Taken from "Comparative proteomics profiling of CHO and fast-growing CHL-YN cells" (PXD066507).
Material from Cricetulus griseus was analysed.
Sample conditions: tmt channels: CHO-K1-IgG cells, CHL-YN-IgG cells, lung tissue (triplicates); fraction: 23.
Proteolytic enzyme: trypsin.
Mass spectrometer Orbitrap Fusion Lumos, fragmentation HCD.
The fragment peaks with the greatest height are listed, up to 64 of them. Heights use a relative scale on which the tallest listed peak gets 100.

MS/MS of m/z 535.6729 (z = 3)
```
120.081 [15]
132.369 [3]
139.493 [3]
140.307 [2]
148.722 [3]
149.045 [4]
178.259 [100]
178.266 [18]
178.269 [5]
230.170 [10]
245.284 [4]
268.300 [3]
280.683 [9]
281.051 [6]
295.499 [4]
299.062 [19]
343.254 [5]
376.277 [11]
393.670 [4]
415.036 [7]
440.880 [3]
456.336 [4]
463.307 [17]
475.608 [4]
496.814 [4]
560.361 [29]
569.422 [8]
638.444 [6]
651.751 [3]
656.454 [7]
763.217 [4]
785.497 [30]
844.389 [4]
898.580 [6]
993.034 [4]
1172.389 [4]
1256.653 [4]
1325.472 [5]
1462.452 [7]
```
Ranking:
* [TMT6plex]-LLLSEIFPSK[TMT6plex] [confident, 99%]
Chemical formula: C71[13C]8H131N13[15N]2O19
Monoisotopic mass: 1603.9955 Da
Explained intensity: 41%
Bond coverage: 9 of 9
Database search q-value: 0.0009
Observed mass: 1603.997 Da
Residues the ladder does not order: none
Identified fragments:
| m/z | ion |
|---|---|
| 120.081 | immonium F |
| 230.170 | whole tag |
| 280.683 | y3^2 |
| 343.254 | b1 |
| 376.277 | y1 |
| 456.336 | b2 |
| 463.307 | y2 |
| 560.361 | y3 |
| 569.422 | b3 |
| 638.444 | b4-18 |
| 656.454 | b4 |
| 785.497 | b5 |
| 898.580 | b6 |